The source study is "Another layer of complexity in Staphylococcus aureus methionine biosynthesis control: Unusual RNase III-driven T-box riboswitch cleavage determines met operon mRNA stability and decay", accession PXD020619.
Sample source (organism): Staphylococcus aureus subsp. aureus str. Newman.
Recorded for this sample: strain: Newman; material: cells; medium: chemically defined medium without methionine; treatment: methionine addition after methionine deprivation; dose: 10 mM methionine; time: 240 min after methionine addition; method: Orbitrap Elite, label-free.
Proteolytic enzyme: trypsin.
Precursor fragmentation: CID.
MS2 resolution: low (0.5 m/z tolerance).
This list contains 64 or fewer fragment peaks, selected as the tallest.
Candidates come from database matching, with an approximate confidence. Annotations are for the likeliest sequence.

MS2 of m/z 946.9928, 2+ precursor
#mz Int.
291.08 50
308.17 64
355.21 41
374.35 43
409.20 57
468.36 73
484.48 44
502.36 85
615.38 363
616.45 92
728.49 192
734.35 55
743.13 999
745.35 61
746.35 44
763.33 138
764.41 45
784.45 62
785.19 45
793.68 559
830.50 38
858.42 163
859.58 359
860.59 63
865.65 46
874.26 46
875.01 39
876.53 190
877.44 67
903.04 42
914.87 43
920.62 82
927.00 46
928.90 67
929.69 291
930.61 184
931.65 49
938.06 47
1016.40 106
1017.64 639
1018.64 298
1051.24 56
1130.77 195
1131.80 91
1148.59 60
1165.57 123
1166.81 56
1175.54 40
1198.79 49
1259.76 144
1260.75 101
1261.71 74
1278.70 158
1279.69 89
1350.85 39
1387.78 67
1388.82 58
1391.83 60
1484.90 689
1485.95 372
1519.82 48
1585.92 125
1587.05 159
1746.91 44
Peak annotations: 374.35 is y3; 502.36 is y4; 615.38 is y5; 728.49 is y6; 859.58 is y7; 930.61 is y8; 1017.64 is y9; 1130.77 is y10; 1259.76 is y11; 1387.78 is y12; 1484.90 is y13; 743.13 is y13++; 1585.92 is y14; 793.68 is y14++; 308.17 is b2; 409.20 is b3; 763.33 is b6; 876.53 is b7; 1165.57 is b10; 1278.70 is b11; 1391.83 is b12; 1519.82 is b13; 1746.91 is b15; 484.48 is y4-H2O; 784.45 is y14-H2O++; 745.35 is b6-H2O; 858.42 is b7-H2O; 1016.40 is b9-H2O; 1148.59 is b10-NH3; 938.06 is p-H2O++; 616.45 is y5 M+1; 764.41 is b6 M+1; 860.59 is y7 M+1; 877.44 is b7 M+1; 931.65 is y8 M+1; 1018.64 is y9 M+1; 1131.80 is y10 M+1; 1260.75 is y11 M+1; 1279.69 is b11 M+1; 1388.82 is y12 M+1; 1485.95 is y13 M+1
Proposed sequence: (cam)-SYTPQEISAMILQNLK
Confidence: 45%
Neutral mass: 1891.971 Da